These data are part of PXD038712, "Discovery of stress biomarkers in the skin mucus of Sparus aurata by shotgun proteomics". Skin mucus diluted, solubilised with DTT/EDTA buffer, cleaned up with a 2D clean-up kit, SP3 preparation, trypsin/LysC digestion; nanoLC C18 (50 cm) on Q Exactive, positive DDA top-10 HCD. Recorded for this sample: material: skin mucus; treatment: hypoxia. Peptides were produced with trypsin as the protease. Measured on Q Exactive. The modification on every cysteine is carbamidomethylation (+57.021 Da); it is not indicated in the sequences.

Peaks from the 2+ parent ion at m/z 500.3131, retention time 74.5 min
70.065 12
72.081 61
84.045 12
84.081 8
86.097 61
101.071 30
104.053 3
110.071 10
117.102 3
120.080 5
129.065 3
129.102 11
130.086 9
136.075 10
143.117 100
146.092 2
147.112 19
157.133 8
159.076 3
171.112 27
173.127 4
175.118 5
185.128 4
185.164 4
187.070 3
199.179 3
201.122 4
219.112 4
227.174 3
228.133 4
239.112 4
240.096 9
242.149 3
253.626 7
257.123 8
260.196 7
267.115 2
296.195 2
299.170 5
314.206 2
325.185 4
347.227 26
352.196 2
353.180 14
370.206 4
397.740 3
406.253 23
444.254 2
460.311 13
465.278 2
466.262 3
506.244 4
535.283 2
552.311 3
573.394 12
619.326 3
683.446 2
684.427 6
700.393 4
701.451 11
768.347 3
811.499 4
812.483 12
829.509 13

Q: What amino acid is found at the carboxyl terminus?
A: Lysine (K)

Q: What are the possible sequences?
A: AVQQLLSLK (confident, 99%)

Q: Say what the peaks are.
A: a(2) = 143.12, immonium L/I = 86.10, immonium V = 72.08, immonium Q = 101.07, b(2) = 171.11, y(3) = 347.23, y(7)-H2O^2+ = 406.25, y(1) = 147.11, y(7) = 829.51, y(4) = 460.31, y(5) = 573.39, y(7)-NH3 = 812.48, immonium Q-NH3 = 84.05, y(1)-H2O = 129.10, y(6) = 701.45, y(1)-NH3 = 130.09, immonium K-NH3 = 84.08, int. QQ = 257.12, y(2) = 260.20, y(6)-NH3 = 684.43, b(3) = 299.17, int. LS-CO = 173.13, int. QQL = 370.21, int. VQ = 228.13, int. LS = 201.12, y(7)-H2O = 811.50, int. LL-CO = 199.18, int. LL = 227.17, int. QL = 242.15, int. LLS-H2O = 296.20, int. LLS = 314.21, y(6)-H2O = 683.45